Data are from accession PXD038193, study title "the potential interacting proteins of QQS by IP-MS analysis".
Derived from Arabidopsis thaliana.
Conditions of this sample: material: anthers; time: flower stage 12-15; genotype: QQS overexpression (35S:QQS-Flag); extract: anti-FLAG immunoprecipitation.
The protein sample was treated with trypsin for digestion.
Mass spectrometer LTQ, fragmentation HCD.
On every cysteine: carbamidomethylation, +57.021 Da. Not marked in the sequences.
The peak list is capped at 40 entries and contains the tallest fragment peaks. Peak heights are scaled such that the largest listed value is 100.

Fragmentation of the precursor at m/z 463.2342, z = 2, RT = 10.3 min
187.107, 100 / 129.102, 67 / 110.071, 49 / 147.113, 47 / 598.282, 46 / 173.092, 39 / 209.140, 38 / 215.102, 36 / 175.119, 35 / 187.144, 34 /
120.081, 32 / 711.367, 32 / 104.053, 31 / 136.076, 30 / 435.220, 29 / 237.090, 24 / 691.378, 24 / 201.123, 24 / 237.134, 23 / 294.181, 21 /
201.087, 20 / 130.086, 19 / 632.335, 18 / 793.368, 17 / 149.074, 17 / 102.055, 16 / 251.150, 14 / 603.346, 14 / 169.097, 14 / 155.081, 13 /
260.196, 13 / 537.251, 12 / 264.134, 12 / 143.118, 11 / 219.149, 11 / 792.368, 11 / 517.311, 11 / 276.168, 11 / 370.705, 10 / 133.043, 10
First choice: DVIYGSGSK, near certain, 99%
Chemical formula: C40H64N10O15
Precursor mass error: -1.5 ppm
Share of listed intensity explained: 39%
Bond coverage: 4 of 8
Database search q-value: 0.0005
Observed mass: 924.454 Da
Ions assigned: y1-H2O at 129.102; y1-NH3 at 130.086; imm. Y at 136.076; y1 at 147.113; a2 at 187.107; b2 at 215.102; y5 at 435.220; y6 at 598.282; y7 at 711.367